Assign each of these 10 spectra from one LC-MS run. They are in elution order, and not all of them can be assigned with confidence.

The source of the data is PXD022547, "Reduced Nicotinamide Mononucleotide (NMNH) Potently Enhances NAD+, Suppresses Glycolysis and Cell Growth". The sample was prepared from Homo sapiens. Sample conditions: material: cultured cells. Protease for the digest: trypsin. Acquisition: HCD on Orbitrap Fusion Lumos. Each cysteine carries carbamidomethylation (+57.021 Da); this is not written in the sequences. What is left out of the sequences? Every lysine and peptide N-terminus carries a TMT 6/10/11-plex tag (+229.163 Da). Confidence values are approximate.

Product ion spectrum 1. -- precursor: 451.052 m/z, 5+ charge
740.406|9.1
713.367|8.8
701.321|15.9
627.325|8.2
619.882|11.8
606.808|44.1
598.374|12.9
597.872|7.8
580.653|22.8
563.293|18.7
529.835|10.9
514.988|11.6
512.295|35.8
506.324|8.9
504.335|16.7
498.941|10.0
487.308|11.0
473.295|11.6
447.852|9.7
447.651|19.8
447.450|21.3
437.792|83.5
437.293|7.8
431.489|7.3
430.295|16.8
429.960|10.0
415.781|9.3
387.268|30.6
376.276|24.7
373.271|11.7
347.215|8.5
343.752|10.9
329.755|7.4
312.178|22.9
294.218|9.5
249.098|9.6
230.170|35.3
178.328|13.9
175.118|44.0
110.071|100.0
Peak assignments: 175.118 is y1 +R | 312.178 is y2 +H | 512.295 is y4 +SL | 627.325 is y5 +D | 740.406 is y6 +L | 563.293 is y10++ | 606.808 is y11++ +S | 294.218 is b1++ +K | 343.752 is b2++ +V | 387.268 is b3++ +S | 347.215 is b5+++ +EH | 580.653 is b12+++ | 447.450 is p-H2O^5 | 447.651 is p-NH3^5 | 110.071 is Imm-H | 230.170 is intact tag | 447.852 is p-NH3^5 M+1
Ranked matches:
- KVSEHSGGRDLDSLHR	0.99

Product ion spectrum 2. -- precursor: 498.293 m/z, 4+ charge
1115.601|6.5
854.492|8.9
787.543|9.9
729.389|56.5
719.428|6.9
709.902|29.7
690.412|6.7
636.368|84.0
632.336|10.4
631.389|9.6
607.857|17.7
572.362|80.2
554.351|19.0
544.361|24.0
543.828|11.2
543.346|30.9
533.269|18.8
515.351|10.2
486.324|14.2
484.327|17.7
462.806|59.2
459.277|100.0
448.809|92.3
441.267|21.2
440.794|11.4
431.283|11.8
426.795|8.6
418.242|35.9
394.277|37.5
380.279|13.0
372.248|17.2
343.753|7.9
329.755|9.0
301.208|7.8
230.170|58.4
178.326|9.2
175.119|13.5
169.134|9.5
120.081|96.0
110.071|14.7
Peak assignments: 175.119 is y1 +R | 418.242 is y4 +TAA | 533.269 is y5 +D | 632.336 is y6 +V | 729.389 is y7 +P | 543.828 is y8++ +K | 607.857 is y10++ +GA | 636.368 is y11++ +G | 709.902 is y12++ +F | 301.208 is b1 +A | 372.248 is b2 +A | 459.277 is b3 +S | 572.362 is b4 +I | 719.428 is b5 +F | 631.389 is b9++ | 441.267 is b3-H2O | 554.351 is b4-H2O | 431.283 is a3 | 486.324 is internal-GAK | 543.346 is internal-GGAK | 120.081 is Imm-F | 230.170 is intact tag
Ranked matches:
- AASIFGGAKPVDTAAR	0.99

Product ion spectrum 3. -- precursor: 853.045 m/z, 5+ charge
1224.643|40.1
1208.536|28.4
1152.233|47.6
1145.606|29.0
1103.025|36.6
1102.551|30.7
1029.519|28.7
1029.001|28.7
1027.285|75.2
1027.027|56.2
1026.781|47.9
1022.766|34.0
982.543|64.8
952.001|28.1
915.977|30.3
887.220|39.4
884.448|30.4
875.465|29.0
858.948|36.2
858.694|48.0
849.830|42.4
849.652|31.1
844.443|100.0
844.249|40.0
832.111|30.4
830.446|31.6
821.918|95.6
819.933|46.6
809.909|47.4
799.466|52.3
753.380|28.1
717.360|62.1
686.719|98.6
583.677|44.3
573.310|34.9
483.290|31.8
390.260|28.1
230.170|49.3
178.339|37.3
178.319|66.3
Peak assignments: 573.310 is y7 | 717.360 is y9 +GS | 830.446 is y10 +L | 819.933 is y17++ | 884.448 is y18++ +E | 1029.001 is y21++ +SSD | 1102.551 is y22++ +F | 1152.233 is y33+++ | 583.677 is b13+++ | 686.719 is b16+++ +PPD | 832.111 is b20+++ | 483.290 is b2-NH3 | 849.652 is p-NH3^5 | 230.170 is intact tag
Ranked matches:
- NRPPLPAGTNSKGPPDFSSDEEREPTPVLGSGAAAAGR	0.60

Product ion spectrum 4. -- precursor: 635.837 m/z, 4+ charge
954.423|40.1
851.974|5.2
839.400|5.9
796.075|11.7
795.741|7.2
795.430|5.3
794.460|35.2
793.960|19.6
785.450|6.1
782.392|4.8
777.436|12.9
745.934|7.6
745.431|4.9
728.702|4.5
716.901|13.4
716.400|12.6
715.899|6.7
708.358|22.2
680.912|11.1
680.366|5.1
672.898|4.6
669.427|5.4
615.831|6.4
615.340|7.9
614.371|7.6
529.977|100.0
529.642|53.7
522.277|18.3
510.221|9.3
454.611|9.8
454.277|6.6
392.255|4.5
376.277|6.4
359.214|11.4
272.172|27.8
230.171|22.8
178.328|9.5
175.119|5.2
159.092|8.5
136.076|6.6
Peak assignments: 376.277 is y1 +K | 392.255 is y6+++ | 680.912 is y8++ +GE | 454.277 is y8+++ | 745.431 is y9++ +E | 793.960 is y10++ +P | 529.642 is y10+++ | 359.214 is b1 +E | 522.277 is b2 +Y | 708.358 is b3 +W | 839.400 is b4 +M | 954.423 is b5 +D | 669.427 is y4-NH3 | 785.450 is y10-NH3++ | 680.366 is a3 | 136.076 is Imm-Y | 159.092 is Imm-W | 230.171 is intact tag | 454.611 is y8+++ M+1 | 529.977 is y10+++ M+1 | 745.934 is y9++ M+1 | 794.460 is y10++ M+1
Ranked matches:
- EYWMDPEGEMKPGRK	0.99

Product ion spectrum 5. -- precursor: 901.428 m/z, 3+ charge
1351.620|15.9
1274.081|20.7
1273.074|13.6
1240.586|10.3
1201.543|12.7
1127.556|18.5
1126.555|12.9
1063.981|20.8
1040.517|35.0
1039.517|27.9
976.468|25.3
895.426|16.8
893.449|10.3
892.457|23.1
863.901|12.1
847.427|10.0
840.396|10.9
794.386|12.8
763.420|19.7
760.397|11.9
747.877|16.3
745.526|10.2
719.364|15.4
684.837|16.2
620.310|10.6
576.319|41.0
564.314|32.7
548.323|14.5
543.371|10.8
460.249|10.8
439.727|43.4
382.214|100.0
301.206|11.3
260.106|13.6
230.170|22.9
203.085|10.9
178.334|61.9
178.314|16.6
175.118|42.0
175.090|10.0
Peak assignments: 175.118 is y1 +R | 460.249 is y4 +VGE | 763.420 is y6 +FR | 382.214 is y6++ | 439.727 is y7++ +D | 620.310 is y10++ +FVD | 684.837 is y11++ +E | 863.901 is y14++ +TQE | 1063.981 is y18++ | 1201.543 is y21++ +SST | 301.206 is b1 +A | 576.319 is b4 +SST | 760.397 is b6 +PS | 847.427 is b7 +S | 976.468 is b8 +E | 1351.620 is y11-NH3 | 548.323 is a4 | 895.426 is p-H2O+++ | 230.170 is intact tag
Ranked matches:
- ASSTPSSETQEEFVDDFRVGER	0.99

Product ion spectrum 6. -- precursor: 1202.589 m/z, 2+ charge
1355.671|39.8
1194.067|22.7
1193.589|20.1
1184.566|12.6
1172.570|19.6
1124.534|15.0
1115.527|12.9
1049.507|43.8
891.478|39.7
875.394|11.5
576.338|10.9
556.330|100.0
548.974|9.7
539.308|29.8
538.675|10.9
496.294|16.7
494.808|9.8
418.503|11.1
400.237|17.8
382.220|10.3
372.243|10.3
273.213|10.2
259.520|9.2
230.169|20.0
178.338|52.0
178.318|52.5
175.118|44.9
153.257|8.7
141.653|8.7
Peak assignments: 175.118 is y1 +R | 556.330 is y4 +PQR | 1049.507 is y9 | 372.243 is b2 +AA | 576.338 is b4 +FG | 891.478 is b7 +ISD | 1355.671 is b11 | 1115.527 is b19++ | 539.308 is y4-NH3 | 273.213 is a1 | 1193.589 is p-H2O++ | 1194.067 is p-NH3++ | 382.220 is internal-PQR | 230.169 is intact tag
Ranked matches:
- AAFGISDSYVDGSSFDPQRR	0.90

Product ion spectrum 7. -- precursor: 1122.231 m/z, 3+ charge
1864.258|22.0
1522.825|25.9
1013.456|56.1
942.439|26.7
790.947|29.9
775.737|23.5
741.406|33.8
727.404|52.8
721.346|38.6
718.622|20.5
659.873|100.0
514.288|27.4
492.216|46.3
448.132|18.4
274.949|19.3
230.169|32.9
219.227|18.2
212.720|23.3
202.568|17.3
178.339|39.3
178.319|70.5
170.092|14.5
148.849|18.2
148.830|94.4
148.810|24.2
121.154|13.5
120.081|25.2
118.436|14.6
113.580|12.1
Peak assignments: 514.288 is y4 | 942.439 is y7 +HMC | 1013.456 is y8 +A | 659.873 is b8++ | 741.406 is b9++ +Y | 790.947 is b10++ +V | 230.169 is intact tag
Ranked matches:
- KICCIGAGYVGGPTCSVIAHMCPEIR	0.60

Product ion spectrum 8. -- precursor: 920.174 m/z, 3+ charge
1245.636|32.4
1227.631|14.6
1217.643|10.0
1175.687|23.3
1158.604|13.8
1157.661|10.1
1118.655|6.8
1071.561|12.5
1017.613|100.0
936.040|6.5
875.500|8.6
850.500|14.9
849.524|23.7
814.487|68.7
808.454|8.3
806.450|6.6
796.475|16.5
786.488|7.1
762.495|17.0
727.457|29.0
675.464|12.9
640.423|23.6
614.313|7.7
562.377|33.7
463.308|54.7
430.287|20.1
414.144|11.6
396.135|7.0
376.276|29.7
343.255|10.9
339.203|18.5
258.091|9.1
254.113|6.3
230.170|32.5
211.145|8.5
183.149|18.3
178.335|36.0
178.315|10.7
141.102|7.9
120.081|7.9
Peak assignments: 376.276 is y1 +K | 463.308 is y2 +S | 562.377 is y3 +V | 675.464 is y4 +L | 762.495 is y5 +S | 849.524 is y6 +S | 1017.613 is y8 +PA | 1118.655 is y9 +T | 1175.687 is y10 +G | 343.255 is b1 +I | 430.287 is b2 +S | 640.423 is b4 +PL | 727.457 is b5 +S | 814.487 is b6 +S | 1158.604 is b9 +PCS | 1245.636 is b10 +S | 796.475 is b6-H2O | 1227.631 is b10-H2O | 786.488 is a6 | 1217.643 is a10 | 183.149 is internal-PL-CO | 211.145 is internal-PL | 258.091 is internal-PC | 339.203 is internal-PLQ | 230.170 is intact tag
Ranked matches:
- ISPLSSPCSSPLQGTPASSLVSK	0.99

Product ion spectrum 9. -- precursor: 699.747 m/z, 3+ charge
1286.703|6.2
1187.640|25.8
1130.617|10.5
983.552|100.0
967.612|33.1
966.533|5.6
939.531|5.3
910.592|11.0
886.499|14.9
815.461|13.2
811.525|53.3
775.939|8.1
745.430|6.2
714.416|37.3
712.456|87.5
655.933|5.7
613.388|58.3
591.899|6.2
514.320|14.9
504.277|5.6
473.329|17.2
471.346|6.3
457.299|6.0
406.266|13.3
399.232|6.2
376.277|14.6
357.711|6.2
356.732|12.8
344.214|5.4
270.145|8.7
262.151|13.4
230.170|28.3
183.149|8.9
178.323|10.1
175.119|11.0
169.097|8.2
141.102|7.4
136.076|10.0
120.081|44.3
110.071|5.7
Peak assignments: 175.119 is y1 +R | 262.151 is y2 +S | 504.277 is y4 +IE | 714.416 is y6 +PI | 357.711 is y6++ | 815.461 is y7 +T | 886.499 is y8 +A | 983.552 is y9 +P | 1130.617 is y10 +F | 1187.640 is y11 +G | 1286.703 is y12 +V | 344.214 is b1 +N | 457.299 is b2 +I | 514.320 is b3 +G | 613.388 is b4 +V | 712.456 is b5 +V | 811.525 is b6 +V | 910.592 is b7 +V | 967.612 is b8 +G | 399.232 is y7-H2O++ | 966.533 is y9-NH3 | 141.102 is internal-PA-CO | 169.097 is internal-PA | 270.145 is internal-PAT | 120.081 is Imm-F | 230.170 is intact tag
Ranked matches:
- NIGVVVVGFPATPIIESR	0.99

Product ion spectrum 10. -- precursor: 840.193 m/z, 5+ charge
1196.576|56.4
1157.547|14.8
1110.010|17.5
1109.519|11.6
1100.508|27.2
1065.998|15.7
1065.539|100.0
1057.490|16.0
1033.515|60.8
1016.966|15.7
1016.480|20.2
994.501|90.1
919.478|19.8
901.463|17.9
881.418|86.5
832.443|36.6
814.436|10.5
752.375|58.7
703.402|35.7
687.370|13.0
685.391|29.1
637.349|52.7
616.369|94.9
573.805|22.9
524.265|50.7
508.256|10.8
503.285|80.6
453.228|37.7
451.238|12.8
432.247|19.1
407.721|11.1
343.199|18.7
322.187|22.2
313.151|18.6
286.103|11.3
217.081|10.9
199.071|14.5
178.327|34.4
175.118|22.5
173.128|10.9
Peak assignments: 175.118 is y1 +R | 322.187 is y2 +F | 453.228 is y3 +M | 524.265 is y4 +A | 637.349 is y5 +L | 752.375 is y6 +D | 881.418 is y7 +E | 994.501 is y8 +L | 1065.539 is y9 +A | 1196.576 is y10 +M | 432.247 is b2 +MA | 503.285 is b3 +A | 616.369 is b4 +I | 703.402 is b5 +S | 832.443 is b6 +E | 919.478 is b7 +S | 1033.515 is b8 +N | 1065.998 is b18++ | 1109.519 is b19++ +S | 685.391 is b5-H2O | 814.436 is b6-H2O | 901.463 is b7-H2O | 1057.490 is b18-NH3++ | 1100.508 is b19-H2O++ | 1157.547 is b20-NH3++ | 199.071 is internal-SE-H2O | 217.081 is internal-SE | 313.151 is internal-PSQ | 343.199 is internal-AAIS
Ranked matches:
- MAAISESNINLCGSHCGVSIGEDGPSQMALEDLAMFR	0.99